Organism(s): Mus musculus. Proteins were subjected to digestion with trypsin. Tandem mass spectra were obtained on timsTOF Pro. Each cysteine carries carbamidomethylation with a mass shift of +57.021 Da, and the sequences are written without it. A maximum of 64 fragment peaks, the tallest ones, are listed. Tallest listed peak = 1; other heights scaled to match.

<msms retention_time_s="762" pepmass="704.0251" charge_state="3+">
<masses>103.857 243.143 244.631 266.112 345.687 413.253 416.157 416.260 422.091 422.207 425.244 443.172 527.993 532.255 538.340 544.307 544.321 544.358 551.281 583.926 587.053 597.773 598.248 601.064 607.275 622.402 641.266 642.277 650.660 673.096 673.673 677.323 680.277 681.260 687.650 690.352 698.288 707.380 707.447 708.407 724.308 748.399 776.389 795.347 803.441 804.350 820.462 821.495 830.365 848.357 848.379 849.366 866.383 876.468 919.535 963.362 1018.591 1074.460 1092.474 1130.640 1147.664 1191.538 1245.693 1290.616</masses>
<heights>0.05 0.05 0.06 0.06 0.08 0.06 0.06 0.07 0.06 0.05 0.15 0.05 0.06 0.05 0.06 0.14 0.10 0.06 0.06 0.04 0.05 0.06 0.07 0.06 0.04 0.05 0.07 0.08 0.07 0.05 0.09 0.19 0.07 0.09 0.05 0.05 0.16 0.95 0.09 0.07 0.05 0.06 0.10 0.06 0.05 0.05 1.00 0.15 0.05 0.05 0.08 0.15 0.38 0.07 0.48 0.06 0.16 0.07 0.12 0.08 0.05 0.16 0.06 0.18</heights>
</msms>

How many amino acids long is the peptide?
Its length is 19 residues.

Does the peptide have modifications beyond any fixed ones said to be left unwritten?
No.

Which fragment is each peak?
416.260 = y3; 544.321 = y4; 707.380 = y5; 820.462 = y6; 919.535 = y7; 1018.591 = y8; 1147.664 = y9; 416.157 = b4; 641.266 = b6; 698.288 = b7; 795.347 = b8; 866.383 = b9; 1092.474 = b11; 1191.538 = b12; 1290.616 = b13; 690.352 = y5-NH3; 345.687 = y5-NH3++; 803.441 = y6-NH3; 1130.640 = y9-NH3; 680.277 = b7-H2O; 681.260 = b7-NH3; 848.379 = b9-H2O; 849.366 = b9-NH3; 1074.460 = b11-H2O; 443.172 = internal CPQG

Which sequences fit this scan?
  TGPCPQGPAPEVVIYQQLR [very strong, 99%]